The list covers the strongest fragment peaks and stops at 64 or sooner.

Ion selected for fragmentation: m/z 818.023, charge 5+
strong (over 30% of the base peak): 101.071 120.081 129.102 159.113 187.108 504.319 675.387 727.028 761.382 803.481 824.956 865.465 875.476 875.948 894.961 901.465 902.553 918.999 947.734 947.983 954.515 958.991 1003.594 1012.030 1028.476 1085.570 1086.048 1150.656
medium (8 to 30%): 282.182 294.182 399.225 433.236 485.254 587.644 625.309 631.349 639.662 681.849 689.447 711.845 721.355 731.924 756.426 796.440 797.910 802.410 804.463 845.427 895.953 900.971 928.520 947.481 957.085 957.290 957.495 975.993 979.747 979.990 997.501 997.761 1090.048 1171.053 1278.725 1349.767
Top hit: VSLSTDKHTVSGKDFSVQFDASTGELAQFTVNGKPLFK
Certainty: 99%
Lower-ranked matches: n/a
Calculated monoisotopic mass: 4085.0746 Da
Explained intensity: 57%
Cleavages seen: 20 of 37
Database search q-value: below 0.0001
Species: Akkermansia muciniphila
Measured neutral mass: 4085.079 Da
Residues the ladder does not order: V1-S2, L3-T9, V10-S16, N32-K34, P35-L36, F37-K38
Fragment assignments: 294.182 [y(2) +FK]; 504.319 [y(4) +PL]; 803.481 [y(7) +NGK]; 902.553 [y(8) +V]; 1003.594 [y(9) +T]; 1150.656 [y(10) +F]; 1278.725 [y(11) +Q]; 1349.767 [y(12) +A]; 675.387 [y(12)++]; 731.924 [y(13)++ +L]; 796.440 [y(14)++ +E]; 824.956 [y(15)++ +G]; 875.476 [y(16)++ +T]; 918.999 [y(17)++ +S]; 954.515 [y(18)++ +A]; 1012.030 [y(19)++ +D]; 1085.570 [y(20)++ +F]; 187.108 [b(2) +VS]; 485.254 [b(9)++]; 845.427 [b(16)++]; 894.961 [b(17)++ +V]; 958.991 [b(18)++ +Q]; 639.662 [b(18)+++]; 1090.048 [b(20)++ +FD]; 727.028 [b(20)+++]; 129.102 [y(1)-H2O]; 631.349 [y(11)-NH3++]; 282.182 [b(3)-H2O]; 159.113 [a(2)]; 101.071 [Q immonium]; 120.081 [F immonium]

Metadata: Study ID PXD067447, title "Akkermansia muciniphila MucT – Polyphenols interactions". Sample organism: Akkermansia muciniphila ATCC BAA-835. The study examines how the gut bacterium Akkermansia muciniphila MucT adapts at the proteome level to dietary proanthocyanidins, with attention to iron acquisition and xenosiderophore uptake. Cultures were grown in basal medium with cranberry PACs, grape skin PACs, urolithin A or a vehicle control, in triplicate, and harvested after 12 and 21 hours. Sample details: strain: MucT (ATCC BAA-835); material: cells; medium: basal medium; treatment: vehicle control; time: 21 h. The enzyme used for digestion was trypsin. Acquisition: HCD on Orbitrap Exploris 480.